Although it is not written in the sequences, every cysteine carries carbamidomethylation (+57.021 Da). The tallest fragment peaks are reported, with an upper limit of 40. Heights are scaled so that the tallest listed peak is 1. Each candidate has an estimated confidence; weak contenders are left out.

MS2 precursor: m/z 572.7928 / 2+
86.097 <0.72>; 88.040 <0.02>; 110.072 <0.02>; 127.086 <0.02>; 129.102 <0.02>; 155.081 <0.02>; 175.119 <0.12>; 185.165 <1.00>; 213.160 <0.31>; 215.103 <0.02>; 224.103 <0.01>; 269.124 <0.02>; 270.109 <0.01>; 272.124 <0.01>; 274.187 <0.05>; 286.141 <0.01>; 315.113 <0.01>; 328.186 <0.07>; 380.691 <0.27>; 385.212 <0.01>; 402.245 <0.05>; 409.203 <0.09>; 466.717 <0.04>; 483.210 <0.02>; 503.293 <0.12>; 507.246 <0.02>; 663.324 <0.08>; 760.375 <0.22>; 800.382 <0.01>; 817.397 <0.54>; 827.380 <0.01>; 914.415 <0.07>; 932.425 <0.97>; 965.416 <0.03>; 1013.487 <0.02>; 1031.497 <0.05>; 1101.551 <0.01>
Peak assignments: 185.165 (a2); 932.425 (y8); 86.097 (Imm-L/I); 817.397 (y7); 213.160 (b2); 380.691 (y6++); 760.375 (y6); 503.293 (y4); 175.119 (y1); 409.203 (y7++); 663.324 (y5); 328.186 (b3); 914.415 (y8-H2O); 1031.497 (y9); 274.187 (y2); 402.245 (y3); 466.717 (y8++); 215.103 (int. VD); 88.040 (Imm-D); 127.086 (int. GP-CO); 155.081 (int. GP); 507.246 (y9-H2O++); 1013.487 (y9-H2O); 270.109 (int. DGP); 272.124 (int. VDG); 385.212 (b4); 315.113 (int. GPC)
Interpretation: LVDGPCTQVR
Conf.: confident
Calculated monoisotopic mass: 1143.5706 Da
Precursor mass error: +0.4 ppm
Cleavages seen: 9 of 9
From protein: Large ribosomal subunit protein eL14 (RPL14, P50914)
Residues: 37-46
Species: Homo sapiens
Order not fixed by the main ion series: none

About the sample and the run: Taxonomy: Homo sapiens. The sample: run type: fraction series; strain: Hep3B; material: cells; health: hepatocellular carcinoma; method: Q Exactive, data-dependent LC-MS/MS; fraction: fraction 1. MS/MS fragmentation: HCD.